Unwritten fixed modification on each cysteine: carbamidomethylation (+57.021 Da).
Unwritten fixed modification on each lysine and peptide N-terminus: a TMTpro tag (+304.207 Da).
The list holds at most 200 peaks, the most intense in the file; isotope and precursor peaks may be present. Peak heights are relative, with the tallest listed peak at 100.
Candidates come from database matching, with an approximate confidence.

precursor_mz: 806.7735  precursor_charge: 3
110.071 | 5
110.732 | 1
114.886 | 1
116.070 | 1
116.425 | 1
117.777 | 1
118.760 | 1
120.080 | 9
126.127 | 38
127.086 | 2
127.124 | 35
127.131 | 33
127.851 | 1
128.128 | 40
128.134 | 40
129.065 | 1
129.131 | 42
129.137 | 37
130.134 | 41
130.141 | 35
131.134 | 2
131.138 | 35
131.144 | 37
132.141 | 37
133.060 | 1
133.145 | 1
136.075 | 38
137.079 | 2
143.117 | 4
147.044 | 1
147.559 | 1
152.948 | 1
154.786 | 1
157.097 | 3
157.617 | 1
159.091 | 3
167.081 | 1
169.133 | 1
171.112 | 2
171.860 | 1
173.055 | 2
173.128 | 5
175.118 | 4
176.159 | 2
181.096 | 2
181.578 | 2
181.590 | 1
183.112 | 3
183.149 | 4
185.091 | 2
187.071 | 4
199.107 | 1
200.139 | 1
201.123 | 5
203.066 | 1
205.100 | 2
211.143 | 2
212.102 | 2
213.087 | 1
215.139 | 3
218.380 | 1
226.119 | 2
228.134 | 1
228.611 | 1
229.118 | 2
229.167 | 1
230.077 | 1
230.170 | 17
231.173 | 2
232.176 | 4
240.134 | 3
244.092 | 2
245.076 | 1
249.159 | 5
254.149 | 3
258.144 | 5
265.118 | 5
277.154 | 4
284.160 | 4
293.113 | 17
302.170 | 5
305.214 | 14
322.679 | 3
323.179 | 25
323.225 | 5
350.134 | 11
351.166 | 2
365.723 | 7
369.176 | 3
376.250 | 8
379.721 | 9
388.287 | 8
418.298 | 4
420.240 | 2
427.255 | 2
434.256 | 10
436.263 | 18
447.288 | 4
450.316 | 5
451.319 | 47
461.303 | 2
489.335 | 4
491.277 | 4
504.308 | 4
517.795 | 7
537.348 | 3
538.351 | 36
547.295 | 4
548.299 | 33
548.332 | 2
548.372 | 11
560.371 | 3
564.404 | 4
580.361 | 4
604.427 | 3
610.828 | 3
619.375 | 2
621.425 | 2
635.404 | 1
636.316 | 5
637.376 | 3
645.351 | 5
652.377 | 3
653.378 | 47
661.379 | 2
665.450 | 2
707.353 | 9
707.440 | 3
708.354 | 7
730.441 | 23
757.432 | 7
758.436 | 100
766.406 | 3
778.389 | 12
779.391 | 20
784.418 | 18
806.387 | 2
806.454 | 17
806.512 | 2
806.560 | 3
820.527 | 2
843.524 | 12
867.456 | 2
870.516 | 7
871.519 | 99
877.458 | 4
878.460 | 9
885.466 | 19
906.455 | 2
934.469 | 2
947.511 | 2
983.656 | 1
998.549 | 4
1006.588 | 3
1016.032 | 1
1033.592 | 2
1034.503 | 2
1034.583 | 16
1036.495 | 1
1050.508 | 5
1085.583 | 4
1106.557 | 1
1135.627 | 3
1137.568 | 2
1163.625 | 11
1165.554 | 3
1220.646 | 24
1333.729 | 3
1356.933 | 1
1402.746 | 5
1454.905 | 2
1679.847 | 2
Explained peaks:
* 126.127 = tag reporter
* 127.124 = tag reporter
* 127.131 = tag reporter
* 128.128 = tag reporter
* 128.134 = tag reporter
* 129.131 = tag reporter
* 129.137 = tag reporter
* 130.134 = tag reporter
* 130.141 = tag reporter
* 131.134 = tag reporter
* 131.138 = tag reporter
* 131.144 = tag reporter
* 132.141 = tag reporter
* 133.145 = tag reporter
* 136.075 = Imm-Y
* 137.079 = Imm-Y 13C
* 143.117 = GI-28 internal
* 171.112 = GI internal
* 173.128 = IS-28 internal
* 183.112 = IS-18 internal
* 183.149 = PL-28 internal
* 187.071 = EG internal
* 201.123 = IS internal
* 203.066 = N(deam)S internal
* 211.143 = PL internal
* 212.102 = GGP internal
* 215.139 = LT internal
* 240.134 = GIS-18 internal
* 249.159 = LY-28 internal
* 258.144 = GIS internal
* 265.118 = YE-28 internal
* 277.154 = LY internal
* 284.160 = SLT-18 internal
* 293.113 = YE internal
* 302.170 = SLT internal
* 305.214 = intact tag
* 350.134 = YEG internal
* 434.256 = b1
* 451.319 = y1
* 491.277 = b2
* 538.351 = y2
* 548.299 = b3
* 645.351 = b4
* 653.378 = y3
* 730.441 = a5
* 758.436 = b5
* 766.406 = y4-18
* 784.418 = y4
* 843.524 = a6
* 867.456 = y5-18
* 871.519 = b6
* 885.466 = y5
* 998.549 = y6
* 1006.588 = a7
* 1034.583 = b7
* 1085.583 = y7
* 1135.627 = a8
* 1163.625 = b8
* 1220.646 = b9
* 1333.729 = b10
* 1402.746 = b11-18
Peptide candidates:
1. EGGPLLYEGISLTMN(deam)SK (confidence 99%)
PTMs: deamidation on N15
Chemical formula: C95[13C]14H178N20[15N]4O34S
Monoisotopic mass: 2417.3009 Da
Mass error: -0.9 ppm
Explained intensity: 73%
Bonds covered: 16 of 16
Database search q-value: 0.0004
From protein: Prolyl 3-hydroxylase 1 (P3h1, Q3V1T4)
Protein positions: 451-467
Taxon: Mus musculus
Order not shown by the fragments: none

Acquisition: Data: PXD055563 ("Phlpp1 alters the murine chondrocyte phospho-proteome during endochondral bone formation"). Species of origin: Mus musculus. Digestion was done with trypsin. The mass spectrometer used for acquisition was Orbitrap Fusion Lumos.